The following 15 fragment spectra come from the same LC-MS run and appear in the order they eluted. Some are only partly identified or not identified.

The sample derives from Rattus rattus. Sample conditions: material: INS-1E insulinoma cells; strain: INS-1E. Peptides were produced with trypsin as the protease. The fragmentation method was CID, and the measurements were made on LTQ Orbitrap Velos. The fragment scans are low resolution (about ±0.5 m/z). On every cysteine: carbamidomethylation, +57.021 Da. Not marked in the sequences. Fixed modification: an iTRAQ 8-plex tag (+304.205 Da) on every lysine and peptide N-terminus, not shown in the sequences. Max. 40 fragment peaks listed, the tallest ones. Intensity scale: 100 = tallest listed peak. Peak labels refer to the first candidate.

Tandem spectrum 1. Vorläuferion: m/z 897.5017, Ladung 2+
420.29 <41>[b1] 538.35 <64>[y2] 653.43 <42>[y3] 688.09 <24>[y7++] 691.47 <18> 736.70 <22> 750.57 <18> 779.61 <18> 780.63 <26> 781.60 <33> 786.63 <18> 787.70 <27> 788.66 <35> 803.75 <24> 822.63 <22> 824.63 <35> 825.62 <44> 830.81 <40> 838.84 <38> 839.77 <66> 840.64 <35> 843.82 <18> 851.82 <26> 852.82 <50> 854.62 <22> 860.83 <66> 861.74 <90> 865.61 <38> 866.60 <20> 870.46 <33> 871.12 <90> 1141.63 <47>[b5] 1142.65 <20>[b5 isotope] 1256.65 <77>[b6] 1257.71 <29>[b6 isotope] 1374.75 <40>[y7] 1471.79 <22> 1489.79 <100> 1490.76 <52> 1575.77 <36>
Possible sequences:
  DSSKDDSK (0.40)

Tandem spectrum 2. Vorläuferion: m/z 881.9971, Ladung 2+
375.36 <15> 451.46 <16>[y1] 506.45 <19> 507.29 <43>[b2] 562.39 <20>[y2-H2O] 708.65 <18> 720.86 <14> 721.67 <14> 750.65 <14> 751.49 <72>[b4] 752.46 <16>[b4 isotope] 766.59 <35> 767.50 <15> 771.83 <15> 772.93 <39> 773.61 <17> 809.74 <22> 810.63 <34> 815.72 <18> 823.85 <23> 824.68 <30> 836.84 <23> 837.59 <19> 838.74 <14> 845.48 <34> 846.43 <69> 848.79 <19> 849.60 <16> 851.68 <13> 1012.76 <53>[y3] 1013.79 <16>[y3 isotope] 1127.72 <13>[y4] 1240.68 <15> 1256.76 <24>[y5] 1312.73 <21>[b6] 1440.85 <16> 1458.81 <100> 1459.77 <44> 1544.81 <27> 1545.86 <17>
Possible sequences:
  SDEDKEK (0.65)

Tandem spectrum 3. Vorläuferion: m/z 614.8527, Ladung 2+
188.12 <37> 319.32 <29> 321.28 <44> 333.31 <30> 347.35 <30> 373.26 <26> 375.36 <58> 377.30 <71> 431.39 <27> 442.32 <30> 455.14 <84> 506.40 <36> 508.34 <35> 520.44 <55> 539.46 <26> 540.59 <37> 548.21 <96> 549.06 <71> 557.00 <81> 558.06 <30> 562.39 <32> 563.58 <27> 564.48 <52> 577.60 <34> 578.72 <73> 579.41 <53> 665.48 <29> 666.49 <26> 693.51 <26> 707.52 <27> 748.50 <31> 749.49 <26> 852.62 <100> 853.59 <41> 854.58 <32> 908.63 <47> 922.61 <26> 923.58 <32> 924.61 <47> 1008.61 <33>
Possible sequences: no peptide assigned

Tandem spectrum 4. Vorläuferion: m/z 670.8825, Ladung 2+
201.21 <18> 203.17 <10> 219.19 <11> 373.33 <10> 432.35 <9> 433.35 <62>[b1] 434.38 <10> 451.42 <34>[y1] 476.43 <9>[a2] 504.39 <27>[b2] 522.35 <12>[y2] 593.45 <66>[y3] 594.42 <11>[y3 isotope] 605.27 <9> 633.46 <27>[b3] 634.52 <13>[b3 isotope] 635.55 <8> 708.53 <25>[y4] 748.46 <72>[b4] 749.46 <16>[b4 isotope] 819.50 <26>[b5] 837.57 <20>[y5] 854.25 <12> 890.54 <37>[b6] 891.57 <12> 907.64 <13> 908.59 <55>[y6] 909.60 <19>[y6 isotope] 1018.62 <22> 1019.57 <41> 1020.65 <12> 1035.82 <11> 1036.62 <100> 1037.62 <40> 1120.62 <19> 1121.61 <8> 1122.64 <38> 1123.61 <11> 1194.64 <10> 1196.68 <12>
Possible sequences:
  QAEDAAK (0.95)
Monoisotopic mass: 1339.7557 Da
Residues the ladder does not order: none

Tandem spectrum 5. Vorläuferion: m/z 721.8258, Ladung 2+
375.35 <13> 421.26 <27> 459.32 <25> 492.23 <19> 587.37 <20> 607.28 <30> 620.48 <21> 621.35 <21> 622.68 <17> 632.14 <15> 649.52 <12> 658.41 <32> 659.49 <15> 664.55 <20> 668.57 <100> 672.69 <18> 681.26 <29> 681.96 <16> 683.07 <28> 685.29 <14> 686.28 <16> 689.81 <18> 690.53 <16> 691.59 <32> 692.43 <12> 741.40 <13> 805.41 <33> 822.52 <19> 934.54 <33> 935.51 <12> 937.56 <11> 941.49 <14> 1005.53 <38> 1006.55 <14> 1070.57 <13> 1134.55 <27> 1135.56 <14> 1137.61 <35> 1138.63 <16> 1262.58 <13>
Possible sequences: no peptide assigned

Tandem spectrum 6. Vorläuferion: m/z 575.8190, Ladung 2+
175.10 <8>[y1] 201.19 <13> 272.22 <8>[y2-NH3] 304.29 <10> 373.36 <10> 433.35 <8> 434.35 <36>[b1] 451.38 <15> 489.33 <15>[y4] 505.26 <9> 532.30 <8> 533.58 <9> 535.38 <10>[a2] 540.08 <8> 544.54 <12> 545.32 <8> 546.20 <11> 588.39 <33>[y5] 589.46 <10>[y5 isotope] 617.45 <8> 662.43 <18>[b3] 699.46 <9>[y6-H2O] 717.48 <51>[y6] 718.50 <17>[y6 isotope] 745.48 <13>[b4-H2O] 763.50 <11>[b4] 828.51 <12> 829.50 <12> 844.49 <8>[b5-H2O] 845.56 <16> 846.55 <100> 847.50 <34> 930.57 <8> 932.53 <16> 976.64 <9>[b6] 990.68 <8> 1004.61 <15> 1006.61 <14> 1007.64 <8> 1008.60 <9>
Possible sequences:
  EEVTVNR (0.90)
Monoisotopic mass: 1149.6297 Da
Residues the ladder does not order: V5-N6

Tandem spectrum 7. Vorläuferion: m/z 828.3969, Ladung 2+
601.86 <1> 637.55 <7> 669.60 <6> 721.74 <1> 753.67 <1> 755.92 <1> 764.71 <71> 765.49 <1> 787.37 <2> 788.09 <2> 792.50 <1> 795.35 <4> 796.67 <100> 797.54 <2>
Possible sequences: none found

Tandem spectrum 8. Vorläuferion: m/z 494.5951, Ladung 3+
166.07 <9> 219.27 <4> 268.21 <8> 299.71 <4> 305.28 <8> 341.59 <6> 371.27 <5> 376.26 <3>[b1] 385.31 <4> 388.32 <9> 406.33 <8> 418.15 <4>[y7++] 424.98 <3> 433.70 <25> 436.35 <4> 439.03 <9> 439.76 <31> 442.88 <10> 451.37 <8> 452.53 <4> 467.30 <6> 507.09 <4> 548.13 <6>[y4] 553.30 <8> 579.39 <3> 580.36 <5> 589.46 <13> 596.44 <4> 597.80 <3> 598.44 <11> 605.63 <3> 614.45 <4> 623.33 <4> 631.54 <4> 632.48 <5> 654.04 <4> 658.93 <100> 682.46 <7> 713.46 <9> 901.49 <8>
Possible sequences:
  ATVALSSEEDR (0.30)

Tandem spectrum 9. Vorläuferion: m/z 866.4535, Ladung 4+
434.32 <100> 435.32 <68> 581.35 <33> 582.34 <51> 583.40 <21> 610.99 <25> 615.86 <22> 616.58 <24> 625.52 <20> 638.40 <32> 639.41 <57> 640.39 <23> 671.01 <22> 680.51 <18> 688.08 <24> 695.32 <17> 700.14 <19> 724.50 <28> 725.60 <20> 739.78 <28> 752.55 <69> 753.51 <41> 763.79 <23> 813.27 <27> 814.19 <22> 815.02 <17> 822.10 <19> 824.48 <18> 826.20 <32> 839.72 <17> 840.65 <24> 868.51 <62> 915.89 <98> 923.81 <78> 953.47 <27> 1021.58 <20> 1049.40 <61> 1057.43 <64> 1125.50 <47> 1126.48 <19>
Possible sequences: no reliable match

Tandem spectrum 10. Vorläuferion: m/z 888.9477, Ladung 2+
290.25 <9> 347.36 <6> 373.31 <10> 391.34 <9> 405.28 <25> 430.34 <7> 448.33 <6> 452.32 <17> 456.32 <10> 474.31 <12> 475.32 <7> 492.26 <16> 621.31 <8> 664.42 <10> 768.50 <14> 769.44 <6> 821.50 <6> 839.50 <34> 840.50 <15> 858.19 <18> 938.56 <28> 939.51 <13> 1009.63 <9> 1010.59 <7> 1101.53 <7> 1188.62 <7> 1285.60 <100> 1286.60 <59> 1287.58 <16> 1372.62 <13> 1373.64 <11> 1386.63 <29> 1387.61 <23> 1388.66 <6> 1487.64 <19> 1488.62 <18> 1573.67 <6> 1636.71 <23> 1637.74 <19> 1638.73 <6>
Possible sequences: no confident match

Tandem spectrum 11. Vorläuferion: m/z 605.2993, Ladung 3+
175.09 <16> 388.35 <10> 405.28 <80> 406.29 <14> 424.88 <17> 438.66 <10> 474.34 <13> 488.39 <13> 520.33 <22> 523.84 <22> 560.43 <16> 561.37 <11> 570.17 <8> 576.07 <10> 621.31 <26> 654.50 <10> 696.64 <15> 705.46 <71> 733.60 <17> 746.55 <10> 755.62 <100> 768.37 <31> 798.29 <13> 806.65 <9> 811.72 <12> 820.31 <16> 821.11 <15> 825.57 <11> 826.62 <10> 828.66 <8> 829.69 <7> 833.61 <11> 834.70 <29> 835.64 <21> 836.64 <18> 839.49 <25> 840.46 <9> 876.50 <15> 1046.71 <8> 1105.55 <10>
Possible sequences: no peptide assigned

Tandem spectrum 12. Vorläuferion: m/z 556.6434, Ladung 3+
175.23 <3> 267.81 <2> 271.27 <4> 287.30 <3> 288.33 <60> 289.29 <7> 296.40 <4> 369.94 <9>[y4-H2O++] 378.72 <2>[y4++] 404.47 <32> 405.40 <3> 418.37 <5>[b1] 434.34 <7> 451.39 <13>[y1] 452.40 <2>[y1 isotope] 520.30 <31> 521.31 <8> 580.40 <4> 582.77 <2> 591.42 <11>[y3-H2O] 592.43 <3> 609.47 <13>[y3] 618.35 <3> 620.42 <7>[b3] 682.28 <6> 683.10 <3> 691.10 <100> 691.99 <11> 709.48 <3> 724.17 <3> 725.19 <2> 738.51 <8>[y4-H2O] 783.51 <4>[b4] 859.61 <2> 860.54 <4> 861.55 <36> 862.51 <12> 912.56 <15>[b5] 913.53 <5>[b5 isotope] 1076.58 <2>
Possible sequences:
  LSDYEFGTK (0.90)
Monoisotopic mass: 1666.9028 Da
Residues the ladder does not order: S2-D3, G7-T8

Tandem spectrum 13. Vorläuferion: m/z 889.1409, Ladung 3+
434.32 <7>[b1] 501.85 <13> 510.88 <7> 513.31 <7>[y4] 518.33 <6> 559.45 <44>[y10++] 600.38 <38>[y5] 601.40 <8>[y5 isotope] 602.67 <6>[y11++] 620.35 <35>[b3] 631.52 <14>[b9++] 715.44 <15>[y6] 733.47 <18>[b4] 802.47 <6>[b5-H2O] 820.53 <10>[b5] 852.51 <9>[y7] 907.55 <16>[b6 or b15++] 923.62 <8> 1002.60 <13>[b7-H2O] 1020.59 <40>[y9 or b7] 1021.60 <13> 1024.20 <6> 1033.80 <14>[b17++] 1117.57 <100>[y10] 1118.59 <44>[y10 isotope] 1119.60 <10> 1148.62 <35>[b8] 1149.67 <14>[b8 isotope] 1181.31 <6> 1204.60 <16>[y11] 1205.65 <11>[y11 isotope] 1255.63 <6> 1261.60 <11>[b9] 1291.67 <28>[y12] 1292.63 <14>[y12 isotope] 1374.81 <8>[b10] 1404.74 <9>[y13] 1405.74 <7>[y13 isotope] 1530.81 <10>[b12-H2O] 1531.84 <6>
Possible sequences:
  EADISSIQILSSPPAHDSPQLR (0.99)
Monoisotopic mass: 2664.4026 Da
Residues the ladder does not order: A2-D3, S6-Q8, P13-A15, P19-R22

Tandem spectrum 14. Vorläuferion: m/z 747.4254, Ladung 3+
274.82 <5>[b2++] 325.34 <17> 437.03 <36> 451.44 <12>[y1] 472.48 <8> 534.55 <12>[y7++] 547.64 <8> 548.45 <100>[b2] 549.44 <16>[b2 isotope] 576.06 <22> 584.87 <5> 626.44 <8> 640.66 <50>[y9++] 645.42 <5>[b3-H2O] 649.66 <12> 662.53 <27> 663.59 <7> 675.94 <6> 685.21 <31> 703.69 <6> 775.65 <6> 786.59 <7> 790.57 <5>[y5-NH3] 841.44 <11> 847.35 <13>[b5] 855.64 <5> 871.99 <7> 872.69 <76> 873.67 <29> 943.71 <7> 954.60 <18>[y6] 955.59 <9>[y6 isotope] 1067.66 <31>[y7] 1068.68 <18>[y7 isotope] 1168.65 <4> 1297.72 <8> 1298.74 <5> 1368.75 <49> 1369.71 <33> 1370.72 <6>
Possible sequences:
  ENDPSNVLLFLVGSK (0.20)
  AQLDAVTHRASHTPK (0.05)
The evidence is split between these peptides.

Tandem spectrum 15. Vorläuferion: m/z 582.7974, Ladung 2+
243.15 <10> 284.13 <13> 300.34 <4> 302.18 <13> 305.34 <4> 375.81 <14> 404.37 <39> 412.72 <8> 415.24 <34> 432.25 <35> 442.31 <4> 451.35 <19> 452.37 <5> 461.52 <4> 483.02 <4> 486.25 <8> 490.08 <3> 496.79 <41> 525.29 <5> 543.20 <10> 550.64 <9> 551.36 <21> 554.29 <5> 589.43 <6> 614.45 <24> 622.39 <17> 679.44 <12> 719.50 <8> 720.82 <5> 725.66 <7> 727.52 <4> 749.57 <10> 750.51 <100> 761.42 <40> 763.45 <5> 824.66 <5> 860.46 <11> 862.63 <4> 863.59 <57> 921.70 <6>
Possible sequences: not identified